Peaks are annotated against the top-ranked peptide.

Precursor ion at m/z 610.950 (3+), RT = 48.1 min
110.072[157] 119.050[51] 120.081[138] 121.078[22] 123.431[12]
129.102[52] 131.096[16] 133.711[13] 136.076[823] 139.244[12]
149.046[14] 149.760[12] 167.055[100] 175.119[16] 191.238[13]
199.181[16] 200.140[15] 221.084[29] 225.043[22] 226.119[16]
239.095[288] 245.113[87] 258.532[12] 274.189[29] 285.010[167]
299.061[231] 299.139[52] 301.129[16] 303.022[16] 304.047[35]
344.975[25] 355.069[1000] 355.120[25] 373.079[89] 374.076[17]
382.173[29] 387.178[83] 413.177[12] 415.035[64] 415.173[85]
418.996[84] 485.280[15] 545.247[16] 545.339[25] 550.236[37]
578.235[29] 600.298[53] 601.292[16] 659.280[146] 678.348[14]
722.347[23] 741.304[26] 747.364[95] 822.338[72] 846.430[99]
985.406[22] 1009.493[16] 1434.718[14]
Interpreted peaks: y2+ (245.113), y3+ (382.173), y6+ (659.280), y7+ (822.338), y8+ (985.406), b4+ (485.280), b5+ (600.298), b6+ (747.364), b7+ (846.430), b8+ (1009.493), int GGYH (415.173), immonium H (110.072), immonium F (120.081), immonium Y (136.076)
Ranked matches:
* KENIDFVYYGGYHPE | secure, 99%
Elemental formula: C86H115N19O26 | Calculated monoisotopic mass: 1829.8261 Da | Explained intensity: 39% | Bond coverage: 8 of 14 | Stretches of unproven order: K1-I4, G10-Y12, P14-E15

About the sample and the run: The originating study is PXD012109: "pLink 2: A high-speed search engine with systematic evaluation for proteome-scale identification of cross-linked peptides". Organism of origin: Escherichia coli. Sample details: material: periplasmic proteins; medium: M9 medium; mixed: unlabeled and 15N-labeled cells; fraction: 7. Protease for the digest: trypsin. Fragmentation: HCD; instrument: Q Exactive.